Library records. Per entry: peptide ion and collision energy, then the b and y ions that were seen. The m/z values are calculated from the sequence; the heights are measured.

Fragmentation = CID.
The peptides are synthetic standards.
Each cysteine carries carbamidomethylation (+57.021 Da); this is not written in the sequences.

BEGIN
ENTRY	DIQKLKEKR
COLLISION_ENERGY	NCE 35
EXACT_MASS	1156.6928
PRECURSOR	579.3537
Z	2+
|m/z|Intensity|annotation|
|:---|:---|:---|
|175.119|215|y1|
|229.118|78|b2|
|243.140|20|b4^2|
|303.214|274|y2|
|357.177|98|b3|
|401.269|118|y6^2|
|428.250|59|b7^2|
|432.257|176|y3|
|465.298|274|y7^2|
|485.272|78|b4|
|492.298|98|b8^2|
|521.840|999|y8^2|
|560.352|607|y4|
|598.356|118|b5|
|673.436|313|y5|
|726.451|78|b6|
|801.531|235|y6|
|855.493|196|b7|
|929.589|59|y7|
|983.588|215|b8|
END

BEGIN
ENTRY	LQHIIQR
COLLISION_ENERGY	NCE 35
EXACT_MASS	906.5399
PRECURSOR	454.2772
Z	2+
|m/z|Intensity|annotation|
|:---|:---|:---|
|175.119|30|y1|
|242.150|170|b2|
|303.178|60|y2|
|333.706|999|y5^2|
|379.209|170|b3|
|397.735|50|y6^2|
|416.262|240|y3|
|492.293|110|b4|
|529.346|240|y4|
|605.377|50|b5|
|666.405|879|y5|
|733.436|40|b6|
END

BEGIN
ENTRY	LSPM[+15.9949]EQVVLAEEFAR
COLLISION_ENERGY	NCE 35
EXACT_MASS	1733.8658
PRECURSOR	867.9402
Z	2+
|m/z|Intensity|annotation|
|:---|:---|:---|
|522.267|30|y4|
|651.310|50|y5|
|722.347|80|y6|
|767.882|999|y13^2|
|801.381|30|b7|
|811.398|30|y14^2|
|835.431|90|y7|
|900.450|30|b8|
|934.499|80|y8|
|1013.534|40|b9|
|1033.568|30|y9|
|1084.571|20|b10|
|1161.626|20|y10|
|1290.669|20|y11|
END

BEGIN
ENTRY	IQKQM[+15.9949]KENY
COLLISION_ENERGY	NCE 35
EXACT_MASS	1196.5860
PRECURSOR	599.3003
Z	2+
|m/z|Intensity|annotation|
|:---|:---|:---|
|182.081|166|y1|
|370.245|233|b3|
|387.221|33|b6^2|
|425.167|133|y3|
|478.729|999|y7^2|
|498.303|166|b4|
|508.763|599|b8^2|
|553.262|67|y4|
|700.297|833|y5|
|773.434|833|b6|
|828.356|400|y6|
|1016.519|400|b8|
END

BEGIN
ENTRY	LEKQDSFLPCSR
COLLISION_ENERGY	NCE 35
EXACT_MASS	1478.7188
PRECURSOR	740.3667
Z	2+
|m/z|Intensity|annotation|
|:---|:---|:---|
|243.134|10|b2|
|262.151|20|y2|
|371.229|50|b3|
|390.197|10|y6^2|
|422.182|40|y3|
|424.711|30|b7^2|
|433.713|20|y7^2|
|481.253|80|b8^2|
|499.287|160|b4|
|519.234|999|y4|
|529.779|70|b9^2|
|555.256|20|y9^2|
|614.314|190|b5|
|619.303|779|y10^2|
|632.318|220|y5|
|653.311|40|b11^2|
|683.825|140|y11^2|
|701.346|120|b6|
|779.387|140|y6|
|848.415|90|b7|
|866.419|300|y7|
|961.499|509|b8|
|981.446|340|y8|
|1058.552|30|b9|
|1109.504|330|y9|
|1218.582|10|b10|
|1237.599|40|y10|
|1305.614|70|b11|
END

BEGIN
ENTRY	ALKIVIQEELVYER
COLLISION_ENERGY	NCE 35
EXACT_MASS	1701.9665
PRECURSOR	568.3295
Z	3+
|m/z|Intensity|annotation|
|:---|:---|:---|
|175.119|70|y1|
|185.128|30|b2|
|213.657|20|b4^2|
|263.192|20|b5^2|
|283.650|40|y4^2|
|304.162|160|y2|
|313.223|40|b3|
|319.734|20|b6^2|
|340.192|70|y5^2|
|383.763|90|b7^2|
|404.714|30|y6^2|
|426.307|60|b4|
|448.284|120|b8^2|
|467.225|999|y3|
|469.235|90|y7^2|
|512.805|569|b9^2|
|525.376|270|b5|
|533.264|240|y8^2|
|589.806|200|y9^2|
|618.882|859|b11^2|
|638.460|220|b6|
|639.340|100|y10^2|
|679.377|390|y5|
|695.882|70|y11^2|
|700.413|190|b12^2|
|759.930|150|y12^2|
|764.935|90|b13^2|
|766.519|130|b7|
|808.420|130|y6|
|816.472|20|y13^2|
|895.561|50|b8|
|937.463|140|y7|
|1024.604|150|b9|
|1137.688|90|b10|
|1236.756|20|b11|
END

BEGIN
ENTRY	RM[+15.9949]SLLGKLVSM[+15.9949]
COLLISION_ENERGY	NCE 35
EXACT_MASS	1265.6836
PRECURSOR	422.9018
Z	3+
|m/z|Intensity|annotation|
|:---|:---|:---|
|166.053|240|y1|
|196.092|30|b3^2|
|253.085|589|y2|
|304.144|30|b2|
|309.176|290|b5^2|
|325.681|140|y6^2|
|337.686|60|b6^2|
|352.154|60|y3|
|382.223|340|y7^2|
|391.176|260|b3|
|401.734|490|b7^2|
|438.765|20|y8^2|
|458.276|80|b8^2|
|465.238|20|y4|
|504.260|549|b4|
|507.810|999|b9^2|
|551.326|470|b10^2|
|555.799|30|y10^2|
|593.333|50|y5|
|617.344|120|b5|
|650.354|599|y6|
|674.365|30|b6|
|763.438|150|y7|
END

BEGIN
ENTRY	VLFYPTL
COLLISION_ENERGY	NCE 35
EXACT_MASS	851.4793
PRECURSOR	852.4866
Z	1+
|m/z|Intensity|annotation|
|:---|:---|:---|
|330.202|999|y3|
|360.228|340|b3|
|493.266|440|y4|
|523.292|569|b4|
|620.344|130|b5|
|640.334|250|y5|
|721.392|200|b6|
|753.418|20|y6|
END